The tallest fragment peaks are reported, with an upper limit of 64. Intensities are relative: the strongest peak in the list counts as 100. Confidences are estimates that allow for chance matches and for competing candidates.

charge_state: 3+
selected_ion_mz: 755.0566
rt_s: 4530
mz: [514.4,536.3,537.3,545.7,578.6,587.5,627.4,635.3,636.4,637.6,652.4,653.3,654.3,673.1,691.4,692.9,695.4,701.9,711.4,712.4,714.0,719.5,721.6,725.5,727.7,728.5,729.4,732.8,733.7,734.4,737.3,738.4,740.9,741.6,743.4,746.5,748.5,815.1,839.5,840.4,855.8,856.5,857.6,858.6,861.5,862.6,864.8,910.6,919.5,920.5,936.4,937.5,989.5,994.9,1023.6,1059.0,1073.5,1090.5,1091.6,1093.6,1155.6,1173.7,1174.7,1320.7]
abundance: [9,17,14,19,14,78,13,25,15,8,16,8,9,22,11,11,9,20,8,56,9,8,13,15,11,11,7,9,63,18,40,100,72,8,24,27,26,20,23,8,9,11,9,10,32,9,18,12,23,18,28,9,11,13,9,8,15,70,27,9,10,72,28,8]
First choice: RDQNIEYK[+43.0058]PSQIIVC[+57.0215]TGAK (0.75); else [+43.0058]-RDQNIEYKPSQIIVC[+57.0215]TGAK (0.15)
These differ only in where the modification sits.
From protein: Aspartate aminotransferase (aspB, P53001) | Residues: 82-100
Fragment matches for the first candidate: 738.4 (b6-18); 587.5 (y11^2); 1173.7 (y11); 1090.5 (b8); 861.5 (y8); 1174.7 (y11+i); 1091.6 (b8+i); 748.5 (y7); 635.3 (y6); 919.5 (b7); 673.1 (y12^2); 815.1 (b13^2); 701.9 (b11^2); 864.8 (b14^2); 536.3 (y5); 1073.5 (b8-17); 994.9 (b16^2); 627.4 (b5); 989.5 (y9); 692.9 (b11-18^2); 1023.6 (b17^2); 514.4 (b4); 862.6 (y8+i); 1059.0 (b18^2)

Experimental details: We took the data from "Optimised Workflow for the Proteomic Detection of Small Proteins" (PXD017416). Sample organism: Bacillus subtilis subsp. subtilis str. 168. Experimental condition: strain: 168 trp+; material: cells; extract: Lys-C digest; method: LTQ Orbitrap Elite, CID. The peptide ions were fragmented by CID. Fragment masses are of low resolution, good to about 0.5 m/z.